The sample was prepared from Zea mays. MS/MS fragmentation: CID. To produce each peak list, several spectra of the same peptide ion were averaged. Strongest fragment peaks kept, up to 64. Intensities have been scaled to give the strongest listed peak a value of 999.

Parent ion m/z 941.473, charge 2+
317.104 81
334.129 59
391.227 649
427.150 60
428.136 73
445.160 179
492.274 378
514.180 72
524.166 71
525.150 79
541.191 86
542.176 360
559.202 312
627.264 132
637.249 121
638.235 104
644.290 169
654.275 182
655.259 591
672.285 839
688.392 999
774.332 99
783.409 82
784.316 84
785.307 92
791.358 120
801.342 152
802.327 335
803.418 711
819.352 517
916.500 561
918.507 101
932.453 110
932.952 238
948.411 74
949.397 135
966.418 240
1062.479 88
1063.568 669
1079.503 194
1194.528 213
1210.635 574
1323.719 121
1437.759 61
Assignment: SGGDQNLFFLDPVTPFK - almost certain
Modifications: none
Molecular formula: C88H128N20O26
Share of listed intensity explained: 91%
Bond coverage: 10 of 16
Order taken from the database: S1-D4, P12-V13, P15-K17
Fragment annotation: 317.10 b4+ | 391.23 y3+ | 427.15 b5-H2O+ | 428.14 b5-NH3+ | 445.16 b5+ | 492.27 y4+ | 541.19 b6-H2O+ | 542.18 b6-NH3+ | 559.20 b6+ | 644.29 a7+ | 654.28 b7-H2O+ | 655.26 b7-NH3+ | 672.29 b7+ | 688.39 y6+ | 783.41 y13++ | 791.36 a8+ | 801.34 b8-H2O+ | 802.33 b8-NH3+ | 803.42 y7+ | 819.35 b8+ | 916.50 y8+ | 932.45 precursor-H2O++ | 932.95 precursor-NH3++ | 948.41 b9-H2O+ | 949.40 b9-NH3+ | 966.42 b9+ | 1062.48 b10-NH3+ | 1063.57 y9+ | 1079.50 b10+ | 1194.53 b11+ | 1210.64 y10+ | 1323.72 y11+ | 1437.76 y12+